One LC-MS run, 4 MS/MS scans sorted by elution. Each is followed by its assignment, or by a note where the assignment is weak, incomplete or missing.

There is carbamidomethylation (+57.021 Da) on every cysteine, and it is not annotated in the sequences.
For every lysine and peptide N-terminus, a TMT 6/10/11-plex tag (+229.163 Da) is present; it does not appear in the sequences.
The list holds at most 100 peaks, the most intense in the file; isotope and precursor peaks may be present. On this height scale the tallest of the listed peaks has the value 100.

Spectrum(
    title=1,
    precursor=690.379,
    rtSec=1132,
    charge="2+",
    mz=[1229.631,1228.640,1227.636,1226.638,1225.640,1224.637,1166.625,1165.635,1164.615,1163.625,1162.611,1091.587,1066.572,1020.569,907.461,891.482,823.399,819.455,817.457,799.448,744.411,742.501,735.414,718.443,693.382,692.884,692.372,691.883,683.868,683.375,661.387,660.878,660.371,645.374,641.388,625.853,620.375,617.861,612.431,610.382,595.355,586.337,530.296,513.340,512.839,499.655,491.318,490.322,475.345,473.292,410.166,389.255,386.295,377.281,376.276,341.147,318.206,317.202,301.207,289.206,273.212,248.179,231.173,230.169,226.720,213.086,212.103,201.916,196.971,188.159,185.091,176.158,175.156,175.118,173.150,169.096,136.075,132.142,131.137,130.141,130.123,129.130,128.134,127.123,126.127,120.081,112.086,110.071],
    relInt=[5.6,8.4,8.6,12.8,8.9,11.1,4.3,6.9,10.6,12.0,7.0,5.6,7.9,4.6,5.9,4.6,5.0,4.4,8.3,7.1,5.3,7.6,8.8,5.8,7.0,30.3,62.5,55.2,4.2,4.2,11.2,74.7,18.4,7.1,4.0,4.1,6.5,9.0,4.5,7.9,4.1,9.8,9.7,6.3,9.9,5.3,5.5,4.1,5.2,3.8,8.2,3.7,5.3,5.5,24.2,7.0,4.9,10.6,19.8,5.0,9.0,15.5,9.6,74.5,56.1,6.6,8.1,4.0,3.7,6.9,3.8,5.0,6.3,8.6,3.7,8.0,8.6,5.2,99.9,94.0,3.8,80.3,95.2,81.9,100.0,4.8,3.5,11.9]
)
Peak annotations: none made
Matches: no reliable match

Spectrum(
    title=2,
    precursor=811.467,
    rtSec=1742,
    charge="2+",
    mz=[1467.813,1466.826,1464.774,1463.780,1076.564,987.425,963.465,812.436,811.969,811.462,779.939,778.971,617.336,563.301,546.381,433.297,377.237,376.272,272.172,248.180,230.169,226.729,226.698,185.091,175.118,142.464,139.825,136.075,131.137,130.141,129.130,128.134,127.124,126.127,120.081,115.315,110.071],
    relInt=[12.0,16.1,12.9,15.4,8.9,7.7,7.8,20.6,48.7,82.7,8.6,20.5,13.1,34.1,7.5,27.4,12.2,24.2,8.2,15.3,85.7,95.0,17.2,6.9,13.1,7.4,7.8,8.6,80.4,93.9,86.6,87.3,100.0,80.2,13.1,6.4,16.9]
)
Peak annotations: y1 +K at 376.272 | y2 +G at 433.297 | y3 +L at 546.381 | b1 +F at 377.237 | b3 +AD at 563.301 | b7 at 963.465 | b8 +L at 1076.564 | precursor++ at 811.462 | immonium F at 120.081 | tag ion at 230.169 | reporter ion at 126.127 | reporter ion at 127.124 | reporter ion at 128.134 | reporter ion at 129.130 | reporter ion at 130.141 | reporter ion at 131.137 | precursor++ isotope at 811.969
Matches:
#1 FADQGTNLLGK - 95%

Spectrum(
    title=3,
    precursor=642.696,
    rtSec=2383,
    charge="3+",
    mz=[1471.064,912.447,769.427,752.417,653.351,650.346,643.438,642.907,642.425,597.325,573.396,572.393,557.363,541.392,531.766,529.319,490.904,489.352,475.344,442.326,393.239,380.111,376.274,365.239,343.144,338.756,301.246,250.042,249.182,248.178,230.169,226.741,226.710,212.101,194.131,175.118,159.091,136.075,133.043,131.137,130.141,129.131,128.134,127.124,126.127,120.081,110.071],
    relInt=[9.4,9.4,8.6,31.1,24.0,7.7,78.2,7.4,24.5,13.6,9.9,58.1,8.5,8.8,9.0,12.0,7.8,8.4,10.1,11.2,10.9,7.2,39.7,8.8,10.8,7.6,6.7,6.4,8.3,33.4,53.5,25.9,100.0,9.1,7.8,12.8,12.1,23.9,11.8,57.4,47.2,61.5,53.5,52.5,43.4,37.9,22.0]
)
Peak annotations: y1 +K at 376.274 | y2 +V at 475.344 | y3 +P at 572.393 | b1 +Y at 393.239 | b3 +PY at 653.351 | b4 +V at 752.417 | b5 +C at 912.447 | a1 at 365.239 | immonium C(cam) at 133.043 | immonium Y at 136.075 | tag ion at 230.169 | reporter ion at 126.127 | reporter ion at 127.124 | reporter ion at 128.134 | reporter ion at 129.131 | reporter ion at 130.141 | reporter ion at 131.137 | y3 isotope at 573.396
Matches:
#1 YPYVCLSEIPVK - 95%

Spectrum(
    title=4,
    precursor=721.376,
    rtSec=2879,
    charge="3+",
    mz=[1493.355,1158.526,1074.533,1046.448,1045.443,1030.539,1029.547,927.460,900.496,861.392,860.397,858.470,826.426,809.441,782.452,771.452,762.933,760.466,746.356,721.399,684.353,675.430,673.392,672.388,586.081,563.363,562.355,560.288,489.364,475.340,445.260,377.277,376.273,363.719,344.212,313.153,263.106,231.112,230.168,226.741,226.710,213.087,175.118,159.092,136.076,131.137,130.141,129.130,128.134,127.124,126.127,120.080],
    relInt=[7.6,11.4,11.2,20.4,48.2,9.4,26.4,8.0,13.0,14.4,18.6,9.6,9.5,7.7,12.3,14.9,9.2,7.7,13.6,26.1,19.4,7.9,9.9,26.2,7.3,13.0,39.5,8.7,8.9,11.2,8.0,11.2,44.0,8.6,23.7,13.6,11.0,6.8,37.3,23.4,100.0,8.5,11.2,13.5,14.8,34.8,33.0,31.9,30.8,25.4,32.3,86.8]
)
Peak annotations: y1 +K at 376.273 | y2 +W at 562.355 | y3 +L at 675.430 | b1 +N at 344.212 | b4 +PNE at 684.353 | b7 +MDD at 1045.443 | b8 +L at 1158.526 | immonium W at 159.092 | tag ion at 230.168 | reporter ion at 126.127 | reporter ion at 127.124 | reporter ion at 128.134 | reporter ion at 129.130 | reporter ion at 130.141 | reporter ion at 131.137 | y1 isotope at 377.277 | y2 isotope at 563.363 | b7 isotope at 1046.448
Matches:
#1 NPNEMDDLVETLWK - 98%

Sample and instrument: Source species: Arabidopsis thaliana. Conditions of this sample: material: whole seedlings. Digest: trypsin. Instrument = Q Exactive; fragmentation = HCD.